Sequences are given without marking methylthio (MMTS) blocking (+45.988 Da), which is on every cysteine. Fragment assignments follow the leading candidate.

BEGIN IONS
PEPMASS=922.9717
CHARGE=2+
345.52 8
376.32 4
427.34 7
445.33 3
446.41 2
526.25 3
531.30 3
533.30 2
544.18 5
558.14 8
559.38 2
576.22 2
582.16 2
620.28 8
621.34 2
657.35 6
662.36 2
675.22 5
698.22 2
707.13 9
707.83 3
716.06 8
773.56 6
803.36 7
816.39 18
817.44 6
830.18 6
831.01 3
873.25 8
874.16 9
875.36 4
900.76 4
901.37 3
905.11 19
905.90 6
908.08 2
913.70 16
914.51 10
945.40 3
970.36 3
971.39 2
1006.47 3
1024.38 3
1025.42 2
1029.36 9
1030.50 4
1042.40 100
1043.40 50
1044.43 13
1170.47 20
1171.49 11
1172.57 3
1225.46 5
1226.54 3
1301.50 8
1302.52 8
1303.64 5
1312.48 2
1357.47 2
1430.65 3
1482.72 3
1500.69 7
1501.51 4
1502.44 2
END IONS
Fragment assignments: 533.30: y5 | 620.28: y6 +S | 816.39: y8 +PV | 945.40: y9 +E | 1042.40: y10 +P | 1170.47: y11 +K | 1301.50: y12 +M | 1430.65: y13 +E | 716.06: y13²⁺ | 773.56: y14²⁺ +D | 544.18: b5 | 675.22: b6 +M | 803.36: b7 +K | 1029.36: b9 +PE | 1225.46: b11 +PV | 1312.48: b12 +S | 1500.69: b14 +ST | 1024.38: y10-H2O | 707.13: y13-H2O²⁺ | 526.25: b5-H2O | 657.35: b6-H2O | 1482.72: b14-H2O | 913.70: precursor-H2O²⁺ | 621.34: y6+i | 817.44: y8+i | 1030.50: b9+i | 1043.40: y10+i | 1171.49: y11+i | 1226.54: b11+i | 1302.52: y12+i | 1501.51: b14+i
First choice: VSIDEMKPEPVSSTPTK (secure, 99%)
Calculated mass: 1843.9237 Da
Explained intensity: 68%
Cleavages seen: 10 of 16
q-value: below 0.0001
Protein match: Small ribosomal subunit protein RACK1 (BEMITA_LOCUS9236, A0A9P0AFK3)
Protein positions: 267-283
Protein's organism: Bemisia tabaci
Order not shown by the fragments: V1-I3, P10-V11, S13-T14, P15-K17

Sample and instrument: The sample was taken from Bemisia tabaci. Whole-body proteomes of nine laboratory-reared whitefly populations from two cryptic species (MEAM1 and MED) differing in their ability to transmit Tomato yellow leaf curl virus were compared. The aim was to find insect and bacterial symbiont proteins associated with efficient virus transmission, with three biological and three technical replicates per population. Recorded for this sample: material: whole adult insects; medium: cotton seedlings. Digested with trypsin. Acquired on LTQ Orbitrap Velos. Fragment masses are of low resolution, good to about 0.5 m/z.